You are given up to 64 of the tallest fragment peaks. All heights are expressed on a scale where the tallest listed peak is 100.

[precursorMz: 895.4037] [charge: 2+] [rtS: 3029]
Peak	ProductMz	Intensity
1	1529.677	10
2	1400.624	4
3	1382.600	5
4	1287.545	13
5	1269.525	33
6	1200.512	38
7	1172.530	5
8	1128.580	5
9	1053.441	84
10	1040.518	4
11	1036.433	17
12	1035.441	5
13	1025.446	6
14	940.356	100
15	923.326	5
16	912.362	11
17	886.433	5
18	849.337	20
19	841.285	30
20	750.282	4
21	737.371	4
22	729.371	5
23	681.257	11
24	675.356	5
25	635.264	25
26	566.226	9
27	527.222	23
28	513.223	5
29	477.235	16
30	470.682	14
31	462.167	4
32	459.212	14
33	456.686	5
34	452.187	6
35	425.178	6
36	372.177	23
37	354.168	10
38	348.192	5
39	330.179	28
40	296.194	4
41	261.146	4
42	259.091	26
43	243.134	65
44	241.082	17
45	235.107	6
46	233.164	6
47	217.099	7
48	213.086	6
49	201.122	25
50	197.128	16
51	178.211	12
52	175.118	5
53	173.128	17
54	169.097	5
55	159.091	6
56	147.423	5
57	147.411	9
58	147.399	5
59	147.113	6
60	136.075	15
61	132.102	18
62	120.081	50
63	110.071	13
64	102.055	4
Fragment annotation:
- imm E, 102.055
- imm H, 110.071
- imm F, 120.081
- y1, 132.102
- internal-SL-CO, 173.128
- internal-SL, 201.122
- internal-FS-H2O, 217.099
- internal-FS, 235.107
- internal-EE-H2O, 241.082
- y2-H2O, 243.134
- internal-EE, 259.091
- y2, 261.146
- internal-IFS-H2O, 330.179
- internal-IFS, 348.192
- y3-H2O, 372.177
- b4, 452.187
- internal-SLEE, 459.212
- b8-NH3^2, 462.167
- b8^2, 470.682
- internal-FSLE, 477.235
- b9^2, 527.222
- b5, 566.226
- b11-H2O^2, 635.264
- b6, 681.257
- y6, 737.371
- b7, 841.285
- a8, 912.362
- b8-NH3, 923.326
- b8, 940.356
- a9, 1025.446
- b9-H2O, 1035.441
- b9, 1053.441
- b10, 1200.512
- b11-H2O, 1269.525
- b11, 1287.545
- b12-H2O, 1382.600
- b12, 1400.624
- b13, 1529.677
Top candidate: NAEHNDC[Carbamidomethyl]VIFSLEEL
Certainty: confident, 99%
Runners-up: none in contention
Mods: carbamidomethylation on C7
Share of listed intensity explained: 80%
Cleavages seen: 11 of 14
Specificity: one end was not made by the enzyme
Order not shown by the fragments: N1-H4

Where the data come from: Conditions of this sample: run type: standard; material: synthetic tryptic peptide pool. MS/MS on Orbitrap Fusion ETD, fragmentation by HCD. The sample consists of synthetic peptides.